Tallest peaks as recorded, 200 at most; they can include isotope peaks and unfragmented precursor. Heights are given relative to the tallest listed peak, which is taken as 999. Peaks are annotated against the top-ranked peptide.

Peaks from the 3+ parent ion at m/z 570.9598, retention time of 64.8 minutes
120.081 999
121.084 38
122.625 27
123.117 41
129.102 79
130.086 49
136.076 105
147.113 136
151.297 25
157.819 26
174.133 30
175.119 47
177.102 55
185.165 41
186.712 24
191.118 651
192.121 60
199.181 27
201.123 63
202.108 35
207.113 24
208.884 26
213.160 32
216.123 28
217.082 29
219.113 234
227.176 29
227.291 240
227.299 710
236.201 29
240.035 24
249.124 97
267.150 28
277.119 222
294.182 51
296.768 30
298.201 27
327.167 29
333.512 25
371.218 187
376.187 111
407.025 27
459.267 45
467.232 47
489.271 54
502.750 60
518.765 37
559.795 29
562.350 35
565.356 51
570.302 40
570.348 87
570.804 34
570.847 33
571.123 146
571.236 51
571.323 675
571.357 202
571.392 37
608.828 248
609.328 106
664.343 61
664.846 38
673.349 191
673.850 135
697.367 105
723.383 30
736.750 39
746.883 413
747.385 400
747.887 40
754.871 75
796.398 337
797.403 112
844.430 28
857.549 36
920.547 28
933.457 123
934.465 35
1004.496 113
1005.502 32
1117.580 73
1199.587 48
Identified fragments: [(147.113, "y1"), (294.182, "y2"), (796.398, "y6"), (933.457, "y7"), (467.232, "y7²⁺"), (1004.496, "y8"), (502.750, "y8²⁺"), (1117.580, "y9"), (608.828, "y10²⁺"), (673.349, "y11²⁺"), (746.883, "y12²⁺"), (219.113, "b2"), (129.102, "y1-H2O"), (130.086, "y1-NH3"), (664.343, "y11-H2O²⁺"), (191.118, "a2"), (185.165, "VL-CO internal"), (213.160, "VL internal"), (249.124, "FE-CO internal"), (277.119, "FE internal"), (376.187, "FEV internal"), (489.271, "FEVL internal"), (120.081, "imm(F)"), (136.076, "imm(Y)"), (121.084, "imm(F) 13C"), (192.121, "a2 13C"), (609.328, "y10²⁺ 13C"), (664.846, "y11-H2O²⁺ 13C"), (673.850, "y11²⁺ 13C"), (747.385, "y12²⁺ 13C"), (747.887, "y12²⁺ 13C2"), (797.403, "y6 13C"), (934.465, "y7 13C"), (1005.502, "y8 13C")]
Interpretation: AFFEVLAHPQNYFK (99%)
Elemental formula: C84H115N19O20
Calculated monoisotopic mass: 1709.8566 Da
Mass error: +0.6 ppm
Cleavages seen: 9 of 13
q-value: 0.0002
Protein's organism: Homo sapiens

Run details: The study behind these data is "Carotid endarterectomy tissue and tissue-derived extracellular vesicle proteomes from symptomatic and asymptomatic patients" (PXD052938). organism=Homo sapiens. Cleaved with trypsin. For these measurements the instrument was Orbitrap Exploris 480 and fragmentation was done by HCD.